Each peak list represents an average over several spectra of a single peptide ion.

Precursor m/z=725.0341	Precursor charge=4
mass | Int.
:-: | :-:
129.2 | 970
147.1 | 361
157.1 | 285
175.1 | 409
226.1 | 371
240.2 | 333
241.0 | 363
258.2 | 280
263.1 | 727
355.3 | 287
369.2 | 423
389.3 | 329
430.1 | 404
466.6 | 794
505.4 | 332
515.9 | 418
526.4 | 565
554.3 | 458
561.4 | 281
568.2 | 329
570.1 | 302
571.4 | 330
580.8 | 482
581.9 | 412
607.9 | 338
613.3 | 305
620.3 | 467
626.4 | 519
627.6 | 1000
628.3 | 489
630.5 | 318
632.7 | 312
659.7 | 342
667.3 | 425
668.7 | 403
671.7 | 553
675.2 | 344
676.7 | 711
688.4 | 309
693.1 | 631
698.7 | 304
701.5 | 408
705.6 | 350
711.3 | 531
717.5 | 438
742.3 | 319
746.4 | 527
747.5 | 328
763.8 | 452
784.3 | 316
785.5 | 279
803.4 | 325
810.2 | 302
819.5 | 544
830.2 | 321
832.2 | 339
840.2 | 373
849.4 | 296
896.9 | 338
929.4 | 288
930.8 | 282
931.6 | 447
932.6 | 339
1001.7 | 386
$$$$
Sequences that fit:
* RS(ph)EEEEES(ph)SEEQEEVGQGYHTIR (toss-up, 50%)
* RS(ph)EEEEESS(ph)EEQEEVGQGYHTIR (toss-up, 45%)
Too few site-determining ions to place the modification firmly.
Protein match: Globulin-1 S allele (GLB1, P15590)
Residues: 400-422
What each peak is, assuming the first: 175.1: y1, 389.3: y3, 526.4: y4, 746.4: y6, 931.6: y8, 711.3: b5, 840.2: b6, 157.1: y1-18, 355.3: b3-98, 613.3: b5-98, 129.2: a1, 747.5: y6 iso1, 932.6: y8 iso1

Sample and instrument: The sample under study is from Zea mays. Which fragmentation method? HCD. Low-resolution MS/MS; allow 0.5 m/z on fragment masses.